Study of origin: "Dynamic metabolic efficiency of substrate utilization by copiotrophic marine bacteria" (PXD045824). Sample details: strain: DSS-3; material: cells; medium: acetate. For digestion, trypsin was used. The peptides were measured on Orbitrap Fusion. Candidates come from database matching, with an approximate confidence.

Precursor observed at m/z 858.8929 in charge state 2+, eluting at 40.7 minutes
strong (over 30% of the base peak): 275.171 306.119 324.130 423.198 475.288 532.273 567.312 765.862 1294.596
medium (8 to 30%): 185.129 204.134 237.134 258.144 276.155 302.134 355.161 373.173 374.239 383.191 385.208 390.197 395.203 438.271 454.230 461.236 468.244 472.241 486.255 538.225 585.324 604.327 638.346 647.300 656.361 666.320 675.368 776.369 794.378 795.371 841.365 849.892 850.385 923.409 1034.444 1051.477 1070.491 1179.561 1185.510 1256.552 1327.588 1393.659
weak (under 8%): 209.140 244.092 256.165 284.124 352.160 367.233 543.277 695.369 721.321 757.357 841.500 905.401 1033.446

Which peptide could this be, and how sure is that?
GEHVDKQEFDAANEK (near certain)

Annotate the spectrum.
int HV-CO (209.140), int HV (237.134), int NE (244.092), y2-H2O+ (258.144), y2+ (276.155), b3-H2O+ (306.119), b3+ (324.130), int HVD (352.160), y3-NH3+ (373.173), y3+ (390.197), a4+ (395.203), b4+ (423.198), y4+ (461.236), y5+ (532.273), b5+ (538.225), y6+ (647.300), b6+ (666.320), b13++ (721.321), y13++ (765.862), b7-H2O+ (776.369), b7+ (794.378), prec-H2O++ (849.892), prec-NH3++ (850.385), y9-NH3+ (1034.444), y9+ (1051.477), b9+ (1070.491), y10+ (1179.561), b10+ (1185.510), b11+ (1256.552), y11+ (1294.596), b12+ (1327.588), y12+ (1393.659)